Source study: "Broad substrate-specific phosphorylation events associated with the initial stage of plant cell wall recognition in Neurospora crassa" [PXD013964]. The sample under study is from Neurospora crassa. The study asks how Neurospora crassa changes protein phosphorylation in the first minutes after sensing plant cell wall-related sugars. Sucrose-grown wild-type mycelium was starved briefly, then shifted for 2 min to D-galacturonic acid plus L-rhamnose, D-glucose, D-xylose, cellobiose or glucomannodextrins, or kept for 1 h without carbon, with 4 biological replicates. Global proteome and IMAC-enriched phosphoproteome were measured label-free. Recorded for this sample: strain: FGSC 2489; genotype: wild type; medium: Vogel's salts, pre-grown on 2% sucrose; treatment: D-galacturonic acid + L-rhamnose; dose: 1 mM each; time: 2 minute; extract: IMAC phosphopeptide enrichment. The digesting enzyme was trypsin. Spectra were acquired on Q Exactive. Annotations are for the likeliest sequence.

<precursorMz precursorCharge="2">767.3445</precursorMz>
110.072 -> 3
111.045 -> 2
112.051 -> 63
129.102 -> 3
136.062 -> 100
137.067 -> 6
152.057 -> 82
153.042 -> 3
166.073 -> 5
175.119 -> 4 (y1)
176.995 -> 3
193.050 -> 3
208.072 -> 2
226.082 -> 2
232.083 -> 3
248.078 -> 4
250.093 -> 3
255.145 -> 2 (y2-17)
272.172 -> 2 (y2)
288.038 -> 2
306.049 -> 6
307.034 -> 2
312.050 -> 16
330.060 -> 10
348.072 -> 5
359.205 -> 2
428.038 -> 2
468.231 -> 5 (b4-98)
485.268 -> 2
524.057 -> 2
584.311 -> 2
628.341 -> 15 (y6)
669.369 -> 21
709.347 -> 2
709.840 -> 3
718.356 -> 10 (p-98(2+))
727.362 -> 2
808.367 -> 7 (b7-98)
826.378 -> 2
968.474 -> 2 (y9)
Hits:
#1 RNQS(ph)PQDPSATPR: 90%
Error: +0.8 ppm; Taxon: Neurospora crassa; Precursor neutral mass: 1532.674 Da; Order taken from the database: R1-S4, P5-D7, P8-T11